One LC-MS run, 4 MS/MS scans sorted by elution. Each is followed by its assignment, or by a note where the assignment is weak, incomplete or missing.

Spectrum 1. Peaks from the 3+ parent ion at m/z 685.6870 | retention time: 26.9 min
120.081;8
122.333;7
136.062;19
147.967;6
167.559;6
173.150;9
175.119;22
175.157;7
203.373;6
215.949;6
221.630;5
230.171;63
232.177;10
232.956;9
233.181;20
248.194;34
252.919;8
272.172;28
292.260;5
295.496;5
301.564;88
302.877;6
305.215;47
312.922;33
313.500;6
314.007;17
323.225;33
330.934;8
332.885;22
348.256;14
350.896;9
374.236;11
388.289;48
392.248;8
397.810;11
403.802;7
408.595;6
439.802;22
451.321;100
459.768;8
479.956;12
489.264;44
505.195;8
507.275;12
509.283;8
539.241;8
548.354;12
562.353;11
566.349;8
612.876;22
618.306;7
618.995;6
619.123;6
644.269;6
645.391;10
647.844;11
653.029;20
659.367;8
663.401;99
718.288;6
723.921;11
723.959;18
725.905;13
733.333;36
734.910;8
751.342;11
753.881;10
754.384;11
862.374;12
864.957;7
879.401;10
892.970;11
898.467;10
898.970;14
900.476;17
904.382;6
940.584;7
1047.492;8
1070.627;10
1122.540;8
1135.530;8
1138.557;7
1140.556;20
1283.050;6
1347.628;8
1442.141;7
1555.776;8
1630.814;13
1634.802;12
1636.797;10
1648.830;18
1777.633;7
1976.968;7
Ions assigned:
451.32: y1
663.40: y3
305.22: tag ion
489.26: b2-H3PO4
733.33: b4-H3PO4
612.88: y5^2+
653.03: parent-H3PO4^3+
725.91: y7-H2O^2+
862.37: b5-H3PO4
548.35: y4^2+
754.38: b8-H3PO4^2+ iso1
647.84: b6-H3PO4^2+
645.39: y3-H2O
753.88: b8-H3PO4^2+
566.35: y2
734.91: y7^2+
618.31: b3-H3PO4
Suggested sequence: [TMTpro]-S[Phospho]DEDEK[TMTpro]PDK[TMTpro], very high
Precursor error: +0.1 ppm
Matched intensity: 32%
Protein's organism: Mus musculus
Precursor neutral mass: 2054.039 Da
Order taken from the database: S1-D2, E3-D4

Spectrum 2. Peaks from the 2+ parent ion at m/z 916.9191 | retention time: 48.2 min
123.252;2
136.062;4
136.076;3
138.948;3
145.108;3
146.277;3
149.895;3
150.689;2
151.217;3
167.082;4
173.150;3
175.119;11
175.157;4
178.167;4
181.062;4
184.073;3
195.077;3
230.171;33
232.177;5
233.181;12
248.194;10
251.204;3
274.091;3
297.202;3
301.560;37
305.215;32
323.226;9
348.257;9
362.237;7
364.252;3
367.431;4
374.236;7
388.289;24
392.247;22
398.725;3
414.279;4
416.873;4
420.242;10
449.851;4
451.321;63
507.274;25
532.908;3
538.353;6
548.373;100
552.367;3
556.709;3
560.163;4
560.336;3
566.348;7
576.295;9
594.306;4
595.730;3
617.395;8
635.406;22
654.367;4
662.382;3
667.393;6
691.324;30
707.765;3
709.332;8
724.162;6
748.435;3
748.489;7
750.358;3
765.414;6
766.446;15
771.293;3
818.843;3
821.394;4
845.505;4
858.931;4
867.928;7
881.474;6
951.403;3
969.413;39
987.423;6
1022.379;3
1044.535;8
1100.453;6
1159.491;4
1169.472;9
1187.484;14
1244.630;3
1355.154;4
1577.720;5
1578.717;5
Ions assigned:
548.37: y2
451.32: y1
969.41: b6-H3PO4
305.22: tag ion
691.32: b4-H3PO4
507.27: b2
392.25: b1
635.41: y3
766.45: y4
1187.48: b8-H3PO4
576.30: b3-H3PO4
1044.54: y6
617.40: y3-H2O
867.93: parent-H3PO4^2+
1100.45: b7-H3PO4
881.47: y5
364.25: a1
748.44: y4-H2O
136.08: Y immonium
771.29: b4-H2O
Suggested sequence: [TMTpro]-SDS[Phospho]DYDMSPK[TMTpro], very high
Precursor error: +2.2 ppm
Matched intensity: 52%
Protein's organism: Mus musculus
Precursor neutral mass: 1831.824 Da
Order taken from the database: S3-D4

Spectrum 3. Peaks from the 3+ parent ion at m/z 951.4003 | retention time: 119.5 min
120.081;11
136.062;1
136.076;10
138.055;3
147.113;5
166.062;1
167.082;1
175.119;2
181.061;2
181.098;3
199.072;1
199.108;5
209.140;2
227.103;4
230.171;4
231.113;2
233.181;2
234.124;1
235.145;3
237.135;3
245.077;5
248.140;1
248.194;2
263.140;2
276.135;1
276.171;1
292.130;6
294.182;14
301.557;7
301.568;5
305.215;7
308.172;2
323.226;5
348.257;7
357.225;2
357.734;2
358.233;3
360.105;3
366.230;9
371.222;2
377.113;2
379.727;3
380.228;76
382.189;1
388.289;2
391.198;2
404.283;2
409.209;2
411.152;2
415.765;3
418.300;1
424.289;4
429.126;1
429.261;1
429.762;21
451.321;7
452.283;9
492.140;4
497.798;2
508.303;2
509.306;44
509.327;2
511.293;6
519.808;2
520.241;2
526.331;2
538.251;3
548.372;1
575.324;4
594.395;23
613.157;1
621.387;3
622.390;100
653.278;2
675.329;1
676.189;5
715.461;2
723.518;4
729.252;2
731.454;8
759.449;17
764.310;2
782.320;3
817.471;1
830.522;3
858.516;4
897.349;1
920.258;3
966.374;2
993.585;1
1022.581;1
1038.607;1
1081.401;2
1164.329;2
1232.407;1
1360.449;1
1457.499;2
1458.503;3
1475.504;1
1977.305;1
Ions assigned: none made
Suggested sequence: unassigned
Precursor neutral mass: 2851.179 Da

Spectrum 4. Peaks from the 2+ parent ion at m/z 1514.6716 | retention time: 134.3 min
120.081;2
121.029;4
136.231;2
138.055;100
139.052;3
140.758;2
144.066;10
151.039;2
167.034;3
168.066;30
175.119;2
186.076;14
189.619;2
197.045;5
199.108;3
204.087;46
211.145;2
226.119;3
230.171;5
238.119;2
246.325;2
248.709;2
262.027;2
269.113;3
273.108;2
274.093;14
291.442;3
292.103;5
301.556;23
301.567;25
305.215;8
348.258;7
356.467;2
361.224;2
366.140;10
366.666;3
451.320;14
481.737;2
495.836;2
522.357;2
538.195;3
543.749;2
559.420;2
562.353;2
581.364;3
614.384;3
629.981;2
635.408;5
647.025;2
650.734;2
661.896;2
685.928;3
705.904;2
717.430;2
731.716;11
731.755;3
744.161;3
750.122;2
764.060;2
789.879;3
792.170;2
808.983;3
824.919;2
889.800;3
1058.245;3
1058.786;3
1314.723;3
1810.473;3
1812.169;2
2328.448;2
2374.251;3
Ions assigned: none made
Suggested sequence: unknown
Precursor neutral mass: 3027.329 Da

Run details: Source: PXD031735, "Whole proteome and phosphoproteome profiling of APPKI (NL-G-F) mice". Taxon: Mus musculus. Cleaved with trypsin. Acquisition details: instrument Q Exactive HF, fragmentation HCD.